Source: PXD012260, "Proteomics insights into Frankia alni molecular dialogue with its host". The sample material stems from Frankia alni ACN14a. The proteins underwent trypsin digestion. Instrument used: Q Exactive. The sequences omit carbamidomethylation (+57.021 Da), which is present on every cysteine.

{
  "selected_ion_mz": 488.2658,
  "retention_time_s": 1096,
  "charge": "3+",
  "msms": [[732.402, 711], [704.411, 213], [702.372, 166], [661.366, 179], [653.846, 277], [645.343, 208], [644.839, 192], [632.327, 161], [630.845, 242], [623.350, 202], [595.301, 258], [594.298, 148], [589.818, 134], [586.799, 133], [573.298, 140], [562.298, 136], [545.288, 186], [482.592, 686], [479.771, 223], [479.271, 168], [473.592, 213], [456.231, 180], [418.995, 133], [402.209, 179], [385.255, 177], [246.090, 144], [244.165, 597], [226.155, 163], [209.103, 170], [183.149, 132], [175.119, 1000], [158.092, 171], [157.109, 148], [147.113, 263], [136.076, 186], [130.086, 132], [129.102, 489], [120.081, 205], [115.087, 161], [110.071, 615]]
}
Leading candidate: RQGGGVRETFTVR
Est. probability: 0.99
PTMs: none; Formula: C61H103N23O19; Theoretical neutral mass: 1461.7801 Da; Precursor error: -3.1 ppm; Share of listed intensity explained: 37%; Cleavages seen: 6 of 12; Organism: Frankia alni
Marked peaks: imm. F (120.08), y1-H2O (157.11), y1-NH3 (158.09), y1 (175.12), b5 (456.23), precursor-NH3^3 (482.59), b11-NH3^2 (586.80), y11^2 (589.82), b11^2 (595.30), y5 (623.35), b12^2 (644.84), b12^2+i (645.34), y12^2 (653.85)